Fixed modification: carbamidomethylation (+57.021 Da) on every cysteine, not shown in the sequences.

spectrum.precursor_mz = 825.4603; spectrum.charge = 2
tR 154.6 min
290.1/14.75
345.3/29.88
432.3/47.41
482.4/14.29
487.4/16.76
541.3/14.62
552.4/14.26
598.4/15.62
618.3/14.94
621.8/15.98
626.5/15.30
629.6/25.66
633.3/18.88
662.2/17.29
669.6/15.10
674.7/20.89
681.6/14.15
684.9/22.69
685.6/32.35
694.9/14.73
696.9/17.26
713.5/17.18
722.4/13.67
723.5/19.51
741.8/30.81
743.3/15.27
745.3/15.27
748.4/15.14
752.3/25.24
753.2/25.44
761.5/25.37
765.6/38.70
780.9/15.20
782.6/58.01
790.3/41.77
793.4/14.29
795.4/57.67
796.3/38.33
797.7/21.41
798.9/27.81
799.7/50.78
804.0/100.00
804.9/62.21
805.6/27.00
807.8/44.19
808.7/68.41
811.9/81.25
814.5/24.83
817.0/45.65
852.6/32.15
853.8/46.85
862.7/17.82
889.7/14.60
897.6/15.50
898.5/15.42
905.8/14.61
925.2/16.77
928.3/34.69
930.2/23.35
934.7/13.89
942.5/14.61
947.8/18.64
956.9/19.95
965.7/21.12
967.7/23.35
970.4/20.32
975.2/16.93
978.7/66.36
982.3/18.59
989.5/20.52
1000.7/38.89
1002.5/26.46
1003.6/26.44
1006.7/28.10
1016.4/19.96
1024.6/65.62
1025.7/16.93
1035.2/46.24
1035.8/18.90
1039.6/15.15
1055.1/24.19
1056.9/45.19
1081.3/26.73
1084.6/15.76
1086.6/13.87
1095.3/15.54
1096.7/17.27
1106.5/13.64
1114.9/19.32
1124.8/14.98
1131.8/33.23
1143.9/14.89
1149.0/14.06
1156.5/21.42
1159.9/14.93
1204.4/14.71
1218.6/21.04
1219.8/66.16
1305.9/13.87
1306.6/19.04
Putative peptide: unassigned
Neutral mass: 1648.906 Da

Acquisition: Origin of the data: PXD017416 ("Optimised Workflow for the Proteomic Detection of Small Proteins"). Derived from Bacillus subtilis subsp. subtilis str. 168. Recorded for this sample: strain: 168 trp+; material: cells; extract: Lys-C digest; method: LTQ Orbitrap Elite, CID. Fragmentation = CID. Low-resolution MS/MS; allow 0.5 m/z on fragment masses.